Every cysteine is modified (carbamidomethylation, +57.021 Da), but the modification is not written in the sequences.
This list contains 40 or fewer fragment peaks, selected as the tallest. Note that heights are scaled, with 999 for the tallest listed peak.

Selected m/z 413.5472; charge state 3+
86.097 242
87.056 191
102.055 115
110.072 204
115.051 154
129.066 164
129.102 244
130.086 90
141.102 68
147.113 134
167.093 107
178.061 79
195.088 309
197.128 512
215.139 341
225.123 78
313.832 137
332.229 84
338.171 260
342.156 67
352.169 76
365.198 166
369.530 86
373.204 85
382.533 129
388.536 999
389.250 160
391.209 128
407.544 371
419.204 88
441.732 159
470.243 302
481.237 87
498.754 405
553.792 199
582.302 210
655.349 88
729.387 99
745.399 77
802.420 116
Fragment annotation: 498.754 -> y7 2+, 407.544 -> prec-H2O 3+, 215.139 -> a2, 470.243 -> y6 2+, 129.102 -> y1-H2O, 86.097 -> imm(L/I), 110.072 -> imm(H), 389.250 -> y2, 313.832 -> y6 3+, 147.113 -> y1, 802.420 -> y5, 102.055 -> a1, 130.086 -> y1-NH3, 655.349 -> y4, 419.204 -> b4-H2O, 225.123 -> b2-H2O, 352.169 -> b6-H2O 2+, 342.156 -> internal GHF
Sequence: EIGHFHEK(+114.04)K (confidence 99%)
PTMs: a diglycine remnant of ubiquitin on K8; Molecular formula: C55H83N17O16; Calculated mass: 1237.6204 Da; Matched intensity: 43%; Bonds covered: 6 of 8; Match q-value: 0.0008; Protein match: SH3 domain-binding protein 2 (Sh3bp2, Q06649); Position in protein: 128-136; Organism: Mus musculus; Neutral mass: 1237.620 Da

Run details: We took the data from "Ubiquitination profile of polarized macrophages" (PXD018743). Biological source: Mus musculus. Experimental condition: material: macrophages; treatment: lipopolysaccharide; extract: K-ε-GG ubiquitin remnant peptide enrichment. The peptides come from proteins digested with trypsin. These are HCD spectra acquired on Q Exactive.